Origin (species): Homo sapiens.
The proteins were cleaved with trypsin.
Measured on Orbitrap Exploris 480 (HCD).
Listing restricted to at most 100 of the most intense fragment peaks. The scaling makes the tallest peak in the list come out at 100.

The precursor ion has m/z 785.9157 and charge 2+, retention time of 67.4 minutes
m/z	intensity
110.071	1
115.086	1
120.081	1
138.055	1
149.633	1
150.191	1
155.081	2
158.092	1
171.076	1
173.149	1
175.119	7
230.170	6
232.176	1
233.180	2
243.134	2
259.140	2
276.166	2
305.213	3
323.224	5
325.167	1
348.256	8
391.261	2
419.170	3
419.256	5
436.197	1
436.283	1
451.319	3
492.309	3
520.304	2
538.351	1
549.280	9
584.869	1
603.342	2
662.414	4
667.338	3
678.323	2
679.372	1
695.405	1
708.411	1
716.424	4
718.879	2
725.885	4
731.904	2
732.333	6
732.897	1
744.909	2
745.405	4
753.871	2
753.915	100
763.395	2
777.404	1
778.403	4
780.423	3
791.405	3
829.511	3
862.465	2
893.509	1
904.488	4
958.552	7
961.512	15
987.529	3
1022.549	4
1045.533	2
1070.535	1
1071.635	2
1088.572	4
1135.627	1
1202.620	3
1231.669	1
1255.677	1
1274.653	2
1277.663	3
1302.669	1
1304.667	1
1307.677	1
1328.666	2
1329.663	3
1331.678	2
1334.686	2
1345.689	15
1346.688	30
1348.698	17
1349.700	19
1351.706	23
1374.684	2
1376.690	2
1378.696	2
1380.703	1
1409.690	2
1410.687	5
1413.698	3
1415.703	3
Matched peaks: 175.119 = y1 +R | 276.166 = y2 +T | 436.197 = y3 +C[Carbamidomethyl] | 549.280 = y4 +I | 678.323 = y5 +E | 791.405 = y6 +L | 904.488 = y7 +I | 419.256 = b1 +[TMTpro]-N | 520.304 = b2 +T | 667.338 = b3 +M[Oxidation] | 780.423 = b4 +I | 893.509 = b5 +L | 1022.549 = b6 +E | 1135.627 = b7 +I | 158.092 = y1-NH3 | 259.140 = y2-NH3 | 419.170 = y3-NH3 | 987.529 = y8-CH4SO | 1088.572 = y9-CH4SO | 603.342 = b3-CH4SO | 716.424 = b4-CH4SO | 763.395 = b4-NH3 | 829.511 = b5-CH4SO | 958.552 = b6-CH4SO | 1071.635 = b7-CH4SO | 1231.669 = b8-CH4SO | 1277.663 = b8-H2O | 1378.696 = b9-H2O | 391.261 = a1 | 492.309 = a2 | 753.915 = p-CH4SO 2+ | 777.404 = p-NH3 2+ | 305.213 = whole tag
Matches:
1) [TMTpro]-NTM[Oxidation]ILEIC[Carbamidomethyl]TR, 99%
Elemental formula: C59[13C]7H116N16[15N]2O21S2
Bonds covered: 9 of 9
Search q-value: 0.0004
Source protein: Complement C3 (C3, P01024)
Residues: 1382-1391
Neutral mass: 1569.817 Da